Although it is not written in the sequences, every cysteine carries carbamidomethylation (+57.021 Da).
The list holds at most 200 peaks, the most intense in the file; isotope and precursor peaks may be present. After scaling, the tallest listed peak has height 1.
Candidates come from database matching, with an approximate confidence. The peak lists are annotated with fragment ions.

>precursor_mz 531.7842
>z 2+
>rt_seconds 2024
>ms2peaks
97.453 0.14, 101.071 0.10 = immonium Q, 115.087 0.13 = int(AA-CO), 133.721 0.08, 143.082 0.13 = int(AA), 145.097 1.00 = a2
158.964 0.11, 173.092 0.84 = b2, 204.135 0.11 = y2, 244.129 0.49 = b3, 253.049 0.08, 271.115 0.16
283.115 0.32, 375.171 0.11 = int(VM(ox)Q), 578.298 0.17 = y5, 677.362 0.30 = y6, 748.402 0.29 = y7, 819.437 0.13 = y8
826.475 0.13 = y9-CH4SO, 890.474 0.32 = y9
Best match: TAAAAVM(ox)QVGK
Certainty: 99%
Formula: C44H79N13O15S
Calculated mass: 1061.5539 Da
Explained intensity: 83%
Backbone bonds with an ion: 6 of 10
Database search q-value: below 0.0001
Measured neutral mass: 1061.554 Da

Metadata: Biological source: Chlamydomonas reinhardtii. Sample conditions: material: soluble secretome of mating gametes; extract: SDS-PAGE gel slice, tryptic digest. Protease: trypsin. Run on Orbitrap Fusion.